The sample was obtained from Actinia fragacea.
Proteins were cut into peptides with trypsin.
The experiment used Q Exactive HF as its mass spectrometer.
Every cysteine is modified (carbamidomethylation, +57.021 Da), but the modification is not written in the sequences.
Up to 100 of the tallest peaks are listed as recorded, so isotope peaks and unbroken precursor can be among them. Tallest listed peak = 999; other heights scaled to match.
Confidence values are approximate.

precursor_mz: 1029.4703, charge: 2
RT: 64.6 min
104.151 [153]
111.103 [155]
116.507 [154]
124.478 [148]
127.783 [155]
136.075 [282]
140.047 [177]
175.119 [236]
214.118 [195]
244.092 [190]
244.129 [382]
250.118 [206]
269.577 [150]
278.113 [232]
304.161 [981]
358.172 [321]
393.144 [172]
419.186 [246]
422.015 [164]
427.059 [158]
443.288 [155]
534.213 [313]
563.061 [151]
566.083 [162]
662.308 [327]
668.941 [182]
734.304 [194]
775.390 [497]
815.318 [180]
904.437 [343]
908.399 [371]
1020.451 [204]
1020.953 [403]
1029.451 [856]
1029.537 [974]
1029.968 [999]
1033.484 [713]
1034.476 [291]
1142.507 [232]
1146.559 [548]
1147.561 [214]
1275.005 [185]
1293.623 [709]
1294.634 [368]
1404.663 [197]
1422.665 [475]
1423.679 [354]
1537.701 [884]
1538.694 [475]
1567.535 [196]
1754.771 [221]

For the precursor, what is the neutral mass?
The neutral mass is 2056.926 Da, from (m/z − 1.00728) × 2.

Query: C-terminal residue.
R, that is, arginine.

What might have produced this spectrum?
SGVNYDEFLEELKDDER (prob. 0.99)

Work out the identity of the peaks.
m/z 136.08: Imm-Y
m/z 175.12: y1+
m/z 214.12: internal-VN
m/z 244.13: b3+
m/z 250.12: internal-NY-CO
m/z 278.11: internal-NY
m/z 304.16: y2+
m/z 358.17: b4+
m/z 419.19: y3+
m/z 534.21: y4+
m/z 662.31: y5+
m/z 775.39: y6+
m/z 904.44: y7+
m/z 1020.45: p-H2O++
m/z 1020.95: p-NH3++
m/z 1033.48: y8+
m/z 1146.56: y9+
m/z 1147.56: y9+ M+1
m/z 1293.62: y10+
m/z 1294.63: y10+ M+1
m/z 1404.66: y11-H2O+
m/z 1422.67: y11+
m/z 1423.68: y11+ M+1
m/z 1537.70: y12+
m/z 1538.69: y12+ M+1
m/z 1754.77: b15+